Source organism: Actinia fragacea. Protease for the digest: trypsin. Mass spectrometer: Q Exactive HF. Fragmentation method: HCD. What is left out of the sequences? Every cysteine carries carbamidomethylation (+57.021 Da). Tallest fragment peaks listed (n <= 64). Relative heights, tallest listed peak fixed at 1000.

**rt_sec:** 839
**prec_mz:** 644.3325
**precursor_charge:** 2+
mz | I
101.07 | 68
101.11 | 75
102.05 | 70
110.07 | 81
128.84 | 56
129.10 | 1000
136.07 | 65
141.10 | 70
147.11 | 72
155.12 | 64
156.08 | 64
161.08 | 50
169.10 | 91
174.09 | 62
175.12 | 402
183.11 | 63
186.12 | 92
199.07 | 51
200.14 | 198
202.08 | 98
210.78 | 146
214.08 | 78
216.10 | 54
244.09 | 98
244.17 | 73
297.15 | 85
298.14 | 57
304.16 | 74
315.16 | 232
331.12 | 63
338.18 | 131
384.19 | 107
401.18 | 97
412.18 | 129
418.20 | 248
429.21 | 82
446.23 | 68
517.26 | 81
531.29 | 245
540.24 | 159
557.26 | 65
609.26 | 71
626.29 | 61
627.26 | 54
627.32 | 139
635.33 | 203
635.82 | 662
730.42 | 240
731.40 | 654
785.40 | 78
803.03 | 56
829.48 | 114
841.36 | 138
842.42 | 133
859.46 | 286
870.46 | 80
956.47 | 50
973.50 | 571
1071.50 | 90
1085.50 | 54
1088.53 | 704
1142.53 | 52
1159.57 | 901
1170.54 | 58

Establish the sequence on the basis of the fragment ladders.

The neutral mass is 1286.650 Da for the 2+ precursor at m/z 644.3325.

y series (read from the C-terminus; start 19.018, water plus a proton):
y1 175.12: +156.10 = R
y2 304.16: +129.04 = E
y3 418.20: +114.04 = N
y4 531.29: +113.09 = L/I
y6 731.40: +200.11 = a gap consistent with L/I + S, or T + V
y7 859.46: +128.06 = Q
y8 973.50: +114.04 = N
y9 1088.53: +115.03 = D
y10 1159.57: +71.04 = A
MH+ - last y ion: 128.09 = K

b series | from N-terminus | start H+ (1.007):
b2 200.14: +199.13 = a gap consistent with A + K
b3 315.16: +115.02 = D
b4 429.21: +114.05 = N
b5 557.26: +128.05 = Q
b? 870.46: +313.20 = an unassigned stretch
Beyond the last b ion, up to the whole peptide (MH+, less water): 399.19 = an unassigned stretch

Partial sequence: KADNQ[200.11 Da]LNER. L is written for L/I.

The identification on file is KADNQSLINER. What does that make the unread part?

SL accounts for the 200.11 gap (calc. 200.116).
The whole peptide comes to 1286.658 Da, against 1286.650 measured.

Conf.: secure, 99%
Ion assignments:
1159.57: y10
1088.53: y9
635.82: prec-NH3^2
731.40: y6
973.50: y8
175.12: y1
859.46: y7
418.20: y3
531.29: y4
315.16: b3
635.33: prec-H2O^2
200.14: b2
540.24: b5-NH3
412.18: b4-NH3
244.09: internal-NE
401.18: y3-NH3
1071.50: y9-NH3
297.15: b3-H2O
429.21: b4
870.46: b8
101.11: a1
304.16: y2
102.05: imm E
101.07: imm Q
557.26: b5
183.11: b2-NH3
626.29: b6-H2O
298.14: b3-NH3
216.10: internal-QS
1142.53: y10-NH3
956.47: y8-NH3